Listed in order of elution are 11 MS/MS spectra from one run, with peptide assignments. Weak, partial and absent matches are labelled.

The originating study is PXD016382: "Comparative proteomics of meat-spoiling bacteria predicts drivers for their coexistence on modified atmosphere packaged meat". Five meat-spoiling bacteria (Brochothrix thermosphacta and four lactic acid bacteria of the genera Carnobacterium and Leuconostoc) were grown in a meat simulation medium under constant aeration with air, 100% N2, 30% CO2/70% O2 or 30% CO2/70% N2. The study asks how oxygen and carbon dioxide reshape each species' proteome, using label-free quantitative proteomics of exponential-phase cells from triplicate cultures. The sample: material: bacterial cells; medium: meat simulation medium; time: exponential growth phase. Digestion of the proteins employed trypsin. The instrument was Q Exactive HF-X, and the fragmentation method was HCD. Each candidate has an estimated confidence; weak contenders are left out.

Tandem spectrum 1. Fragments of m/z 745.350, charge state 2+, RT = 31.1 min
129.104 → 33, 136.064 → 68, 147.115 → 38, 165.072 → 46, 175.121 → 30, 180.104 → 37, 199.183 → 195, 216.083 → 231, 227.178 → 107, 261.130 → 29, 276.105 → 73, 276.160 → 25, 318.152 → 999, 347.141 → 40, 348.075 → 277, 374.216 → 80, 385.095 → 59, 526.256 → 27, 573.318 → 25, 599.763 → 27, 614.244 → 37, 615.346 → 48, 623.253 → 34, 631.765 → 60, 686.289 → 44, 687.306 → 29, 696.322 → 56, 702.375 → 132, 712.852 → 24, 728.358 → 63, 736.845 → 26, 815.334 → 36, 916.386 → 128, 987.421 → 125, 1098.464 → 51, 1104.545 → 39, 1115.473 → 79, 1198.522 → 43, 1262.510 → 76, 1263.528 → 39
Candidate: IIM(+15.99)QATEC(+57.02)SYEK with an M+1 precursor
How sure: 99%
Alternatives: none found
Molecular formula: C62H101N15O23S2 | Protein match: N-acetylmuramic acid 6-phosphate etherase (murQ, A0AAW8RF47) | Organism: Carnobacterium divergens | Precursor neutral mass: 1488.685 Da (M+1 peak)
Fragment ions: 129.104: y1-H2O, 147.115: y1, 199.183: a2, 227.178: b2, 276.160: y2, 347.141: int(M(+15.99)QA), 374.216: b3, 526.256: y4, 573.318: b5, 599.763: y10-CH4SO^2, 623.253: y10-NH3^2, 631.765: y10^2, 686.289: y5, 712.852: prec-CH4SO^2, 815.334: y6, 916.386: y7, 987.421: y8, 1098.464: y9-NH3, 1115.473: y9, 1198.522: y10-CH4SO, 1262.510: y10

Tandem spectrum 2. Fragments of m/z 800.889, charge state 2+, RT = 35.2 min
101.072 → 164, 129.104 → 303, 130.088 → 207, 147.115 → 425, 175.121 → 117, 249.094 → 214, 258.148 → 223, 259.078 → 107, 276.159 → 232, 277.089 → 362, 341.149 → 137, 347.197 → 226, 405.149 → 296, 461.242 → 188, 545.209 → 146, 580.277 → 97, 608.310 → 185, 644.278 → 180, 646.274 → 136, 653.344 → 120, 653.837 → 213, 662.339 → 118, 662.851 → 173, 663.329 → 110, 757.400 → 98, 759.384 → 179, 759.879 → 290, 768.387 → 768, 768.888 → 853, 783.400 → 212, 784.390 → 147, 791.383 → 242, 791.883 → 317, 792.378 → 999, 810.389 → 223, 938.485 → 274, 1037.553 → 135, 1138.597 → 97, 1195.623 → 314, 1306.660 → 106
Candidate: M(+15.99)EQGTVKWFNSEK with an M+1 precursor
How sure: 99%
Alternatives: none found
Molecular formula: C70H106N18O23S | Protein match: Cold-shock protein (RAK27_16310, A0AAW9K9G6) | Organism: Carnobacterium maltaromaticum | Precursor neutral mass: 1599.763 Da (M+1 peak)
Fragment ions: 101.072: Imm-Q, 129.104: y1-H2O, 130.088: y1-NH3, 147.115: y1, 249.094: a2, 258.148: y2-H2O, 259.078: b2-H2O, 276.159: y2, 277.089: b2, 341.149: b3-CH4SO, 405.149: b3, 545.209: b5-H2O, 644.278: b6-H2O, 653.344: y11-H2O^2, 653.837: y11-NH3^2, 768.387: prec-CH4SO^2, 768.888: prec-CH4SO^2 iso1, 791.383: prec-H2O^2, 791.883: prec-H2O^2 iso1, 792.378: y6-H2O, 810.389: y6, 938.485: y7, 1037.553: y8, 1138.597: y9, 1195.623: y10, 1306.660: y11-NH3

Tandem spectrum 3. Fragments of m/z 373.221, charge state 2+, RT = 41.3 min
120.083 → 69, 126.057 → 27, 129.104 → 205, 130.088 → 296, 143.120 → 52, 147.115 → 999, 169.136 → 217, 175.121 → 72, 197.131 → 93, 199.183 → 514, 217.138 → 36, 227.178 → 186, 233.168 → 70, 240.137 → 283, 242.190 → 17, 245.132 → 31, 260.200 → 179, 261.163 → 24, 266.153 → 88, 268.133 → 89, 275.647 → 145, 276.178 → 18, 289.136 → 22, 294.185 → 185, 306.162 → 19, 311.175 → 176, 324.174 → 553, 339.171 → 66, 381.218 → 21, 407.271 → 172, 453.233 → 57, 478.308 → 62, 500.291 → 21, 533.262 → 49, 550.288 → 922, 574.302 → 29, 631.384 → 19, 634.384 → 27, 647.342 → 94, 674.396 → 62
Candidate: AN(-17.03)VALFK
How sure: 70%
Alternatives: none found
Precursor neutral mass: 744.427 Da
Fragment ions: 120.083: Imm-F, 129.104: y1-H2O, 130.088: y1-NH3, 147.115: y1, 240.137: a3, 268.133: b3, 294.185: y2, 311.175: a4, 339.171: b4, 381.218: int(N(-17.03)VAL), 407.271: y3, 478.308: y4, 674.396: y6

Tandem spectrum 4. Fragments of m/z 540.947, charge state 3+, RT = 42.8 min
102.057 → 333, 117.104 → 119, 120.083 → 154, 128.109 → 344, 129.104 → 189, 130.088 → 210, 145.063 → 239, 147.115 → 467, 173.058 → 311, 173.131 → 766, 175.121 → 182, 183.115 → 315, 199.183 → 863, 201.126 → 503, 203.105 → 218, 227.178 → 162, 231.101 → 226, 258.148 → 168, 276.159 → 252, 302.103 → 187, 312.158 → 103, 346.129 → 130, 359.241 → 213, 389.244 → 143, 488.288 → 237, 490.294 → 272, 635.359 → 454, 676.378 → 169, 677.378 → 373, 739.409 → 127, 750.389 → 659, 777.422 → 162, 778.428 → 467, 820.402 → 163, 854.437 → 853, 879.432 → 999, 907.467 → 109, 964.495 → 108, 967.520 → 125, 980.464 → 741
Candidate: AGLGSHIYNN(+0.98)FVEAK
How sure: 15%
Alternatives: AGLGSHIYN(+0.98)NFVEAK - 10%
Too few site-determining ions to place the modification firmly.
Precursor neutral mass: 1619.819 Da
Fragment ions under the best match: 120.083: Imm-F, 129.104: y1-H2O, 130.088: y1-NH3, 147.115: y1, 201.126: y2-NH3

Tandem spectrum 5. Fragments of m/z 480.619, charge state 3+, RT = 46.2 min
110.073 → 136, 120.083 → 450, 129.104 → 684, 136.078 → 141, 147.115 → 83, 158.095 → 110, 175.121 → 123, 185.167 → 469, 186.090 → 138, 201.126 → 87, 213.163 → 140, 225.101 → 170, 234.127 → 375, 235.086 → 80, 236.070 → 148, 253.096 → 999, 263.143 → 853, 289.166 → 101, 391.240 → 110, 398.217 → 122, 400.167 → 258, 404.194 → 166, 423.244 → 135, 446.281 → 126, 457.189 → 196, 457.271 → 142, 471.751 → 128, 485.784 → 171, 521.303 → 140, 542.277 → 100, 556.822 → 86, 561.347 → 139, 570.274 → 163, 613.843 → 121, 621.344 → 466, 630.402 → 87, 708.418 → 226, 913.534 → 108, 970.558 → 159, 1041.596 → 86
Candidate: IVNAAGPWVDKLR with an M+1 precursor
How sure: 99%
Alternatives: none found
Molecular formula: C66H107N19O17 | Precursor neutral mass: 1438.835 Da (M+1 peak)
Fragment ions: 158.095: y1-NH3, 175.121: y1, 185.167: a2, 213.163: b2, 457.271: y7^2, 485.784: y8^2, 521.303: y9^2, 556.822: y10^2, 613.843: y11^2, 630.402: y5, 913.534: y7, 970.558: y8, 1041.596: y9

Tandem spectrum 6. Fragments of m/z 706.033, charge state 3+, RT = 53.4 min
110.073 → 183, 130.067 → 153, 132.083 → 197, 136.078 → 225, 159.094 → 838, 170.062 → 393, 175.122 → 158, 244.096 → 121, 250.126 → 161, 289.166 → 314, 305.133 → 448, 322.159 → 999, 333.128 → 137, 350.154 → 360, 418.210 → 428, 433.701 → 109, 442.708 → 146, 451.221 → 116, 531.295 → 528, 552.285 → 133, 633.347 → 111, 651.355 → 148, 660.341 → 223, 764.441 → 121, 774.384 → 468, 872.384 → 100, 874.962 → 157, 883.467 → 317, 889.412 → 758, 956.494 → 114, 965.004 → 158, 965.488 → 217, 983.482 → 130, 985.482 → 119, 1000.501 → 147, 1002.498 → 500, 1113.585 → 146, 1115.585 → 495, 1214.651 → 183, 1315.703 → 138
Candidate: WYLAEHTVLLDNEIENR with an M+1 precursor
How sure: 99%
Alternatives: none found
Molecular formula: C95H143N25O30 | Precursor neutral mass: 2115.077 Da (M+1 peak)
Fragment ions: 110.073: Imm-H, 136.078: Imm-Y, 159.094: Imm-W, 175.122: y1, 244.096: int(NE), 289.166: y2, 322.159: a2, 350.154: b2, 418.210: y3, 451.221: b7^2, 531.295: y4, 660.341: y5, 774.384: y6, 872.384: y7-NH3, 874.962: y15-NH3^2, 883.467: y15^2, 889.412: y7, 956.494: y16-NH3^2, 965.004: y16^2, 1000.501: b8, 1002.498: y8, 1113.585: b9, 1115.585: y9, 1214.651: y10, 1315.703: y11

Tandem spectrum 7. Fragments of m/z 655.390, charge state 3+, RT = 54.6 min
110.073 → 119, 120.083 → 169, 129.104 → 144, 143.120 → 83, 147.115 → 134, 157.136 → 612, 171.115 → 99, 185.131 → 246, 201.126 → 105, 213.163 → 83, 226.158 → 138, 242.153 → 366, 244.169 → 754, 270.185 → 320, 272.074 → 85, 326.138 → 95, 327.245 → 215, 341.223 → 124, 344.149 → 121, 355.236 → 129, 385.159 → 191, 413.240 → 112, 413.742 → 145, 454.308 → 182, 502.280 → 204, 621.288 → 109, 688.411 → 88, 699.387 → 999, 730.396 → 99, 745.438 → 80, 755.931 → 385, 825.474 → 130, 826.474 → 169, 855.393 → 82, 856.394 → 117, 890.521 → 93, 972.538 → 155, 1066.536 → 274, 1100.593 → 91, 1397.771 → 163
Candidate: AIGLVLPSLQGK(+57.02)LDGAAQR
How sure: 70%
Alternatives: none found
Precursor neutral mass: 1963.148 Da
Fragment ions: 143.120: int(IG-CO), 157.136: a2, 171.115: int(IG), 185.131: b2, 201.126: int(SL), 213.163: int(LV), 242.153: b3, 270.185: int(GLV), 327.245: a4, 355.236: b4, 454.308: b5, 502.280: y5, 699.387: y13^2, 730.396: y7, 755.931: y14^2, 890.521: y17^2, 972.538: y9, 1100.593: y10, 1397.771: y13

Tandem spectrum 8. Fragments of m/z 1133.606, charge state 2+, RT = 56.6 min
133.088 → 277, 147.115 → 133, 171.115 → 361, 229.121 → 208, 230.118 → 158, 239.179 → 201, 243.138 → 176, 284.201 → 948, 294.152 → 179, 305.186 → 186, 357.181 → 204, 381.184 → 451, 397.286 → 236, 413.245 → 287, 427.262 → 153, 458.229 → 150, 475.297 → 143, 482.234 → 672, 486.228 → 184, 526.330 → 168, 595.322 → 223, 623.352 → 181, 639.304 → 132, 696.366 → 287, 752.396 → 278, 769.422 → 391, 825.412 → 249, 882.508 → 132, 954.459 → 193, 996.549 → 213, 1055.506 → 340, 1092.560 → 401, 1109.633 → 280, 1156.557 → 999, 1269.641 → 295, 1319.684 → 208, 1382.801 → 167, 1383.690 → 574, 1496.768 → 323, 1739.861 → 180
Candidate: VAILENELNITTEETLTSM(+15.99)K with an M+1 precursor
How sure: 99%
Alternatives: none found
Molecular formula: C96H165N23O37S | Protein match: Uncharacterized protein (CKN69_12280, A0A2R8A1G8) | Organism: Carnobacterium divergens | Precursor neutral mass: 2265.197 Da (M+1 peak)
Fragment ions: 147.115: y1, 171.115: b2, 243.138: int(LE), 284.201: b3, 294.152: y2, 357.181: int(LEN), 381.184: y3, 397.286: b4, 427.262: int(AILE), 482.234: y4, 486.228: int(LENE), 526.330: b5, 595.322: y5, 623.352: b6-NH3, 696.366: y6, 752.396: b7-NH3, 769.422: b7, 825.412: y7, 882.508: b8, 954.459: y8, 996.549: b9, 1055.506: y9, 1092.560: y10-CH4SO, 1109.633: b10, 1156.557: y10, 1269.641: y11, 1319.684: y12-CH4SO, 1383.690: y12, 1496.768: y13, 1739.861: y15

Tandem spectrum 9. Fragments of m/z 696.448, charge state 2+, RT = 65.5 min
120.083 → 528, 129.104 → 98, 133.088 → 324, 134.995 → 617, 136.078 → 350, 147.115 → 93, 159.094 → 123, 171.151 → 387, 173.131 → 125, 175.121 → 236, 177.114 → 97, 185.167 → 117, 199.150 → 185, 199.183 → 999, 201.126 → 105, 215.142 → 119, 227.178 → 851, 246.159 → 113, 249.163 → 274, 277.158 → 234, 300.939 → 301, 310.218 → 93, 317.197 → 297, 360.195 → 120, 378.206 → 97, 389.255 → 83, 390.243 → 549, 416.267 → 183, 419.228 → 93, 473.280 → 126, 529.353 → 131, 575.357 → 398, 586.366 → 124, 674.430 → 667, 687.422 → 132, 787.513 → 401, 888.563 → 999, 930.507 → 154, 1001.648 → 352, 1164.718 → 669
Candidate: IIYLTIVSVITR with an M+1 precursor
How sure: 99%
Alternatives: none found
Molecular formula: C66H115N15O17 | Protein match: UDP-phosphate galactose phosphotransferase (CKN69_01950, A0A2R7ZZK1) | Organism: Carnobacterium divergens | Precursor neutral mass: 1390.881 Da (M+1 peak)
Fragment ions: 136.078: Imm-Y, 175.121: y1, 199.183: a2, 215.142: int(LT), 227.178: b2, 249.163: int(IY-CO), 277.158: int(IY), 360.195: int(YLT-H2O), 378.206: int(YLT), 389.255: y3, 390.243: b3, 575.357: y5, 586.366: b5-H2O, 674.430: y6, 787.513: y7, 888.563: y8, 1001.648: y9, 1164.718: y10

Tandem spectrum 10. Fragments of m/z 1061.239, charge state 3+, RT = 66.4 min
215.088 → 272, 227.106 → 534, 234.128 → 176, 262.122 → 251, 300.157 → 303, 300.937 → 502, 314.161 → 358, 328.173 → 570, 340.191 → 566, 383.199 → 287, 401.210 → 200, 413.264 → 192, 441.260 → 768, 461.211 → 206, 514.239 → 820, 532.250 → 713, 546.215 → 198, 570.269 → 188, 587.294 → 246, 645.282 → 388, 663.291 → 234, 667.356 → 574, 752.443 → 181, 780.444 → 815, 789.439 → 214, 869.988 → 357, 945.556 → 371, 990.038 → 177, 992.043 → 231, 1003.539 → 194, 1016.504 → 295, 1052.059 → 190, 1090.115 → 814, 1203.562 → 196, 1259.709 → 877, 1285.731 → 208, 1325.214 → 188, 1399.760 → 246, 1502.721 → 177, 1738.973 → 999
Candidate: MTVEAMPEIPVMIPEIYYKPTSIGLVMK with an M+1 precursor
How sure: 90%
Alternatives: none found
Molecular formula: C146H238N30O40S4 | Precursor neutral mass: 3180.695 Da (M+1 peak)
Fragment ions: 215.088: b2-H2O, 227.106: int(PE), 300.157: int(VEA), 314.161: b3-H2O, 328.173: int(PVM), 340.191: int(PEI), 401.210: int(TVEA), 441.260: int(IPVM), 461.211: b4, 514.239: b5-H2O, 532.250: b5, 645.282: b6-H2O, 663.291: b6, 667.356: int(PEIPVM), 869.988: y15^2, 945.556: y9, 992.043: y17^2, 1090.115: y19^2, 1259.709: y22^2, 1325.214: y23^2, 1399.760: y12, 1738.973: y15

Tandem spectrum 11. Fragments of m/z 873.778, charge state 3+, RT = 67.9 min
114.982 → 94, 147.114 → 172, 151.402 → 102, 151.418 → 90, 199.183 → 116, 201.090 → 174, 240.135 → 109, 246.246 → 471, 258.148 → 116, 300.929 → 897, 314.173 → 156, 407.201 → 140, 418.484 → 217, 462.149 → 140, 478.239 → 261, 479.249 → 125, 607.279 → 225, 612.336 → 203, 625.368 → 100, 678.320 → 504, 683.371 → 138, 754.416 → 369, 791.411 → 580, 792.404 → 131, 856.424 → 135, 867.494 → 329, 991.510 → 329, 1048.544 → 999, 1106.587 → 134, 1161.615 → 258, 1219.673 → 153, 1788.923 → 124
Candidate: EAIAQVAAISSGDDEIGSLIAEAMEK with an M+1 precursor
How sure: 98%
Alternatives: none found
Molecular formula: C110H184N28O43S | Precursor neutral mass: 2618.312 Da (M+1 peak)
Fragment ions: 147.114: y1, 201.090: b2, 258.148: y2-H2O, 314.173: b3, 407.201: y3, 478.239: y4, 607.279: y5, 612.336: b6, 678.320: y6, 683.371: b7, 754.416: b8, 791.411: y7, 867.494: b9, 991.510: y9, 1048.544: y10, 1161.615: y11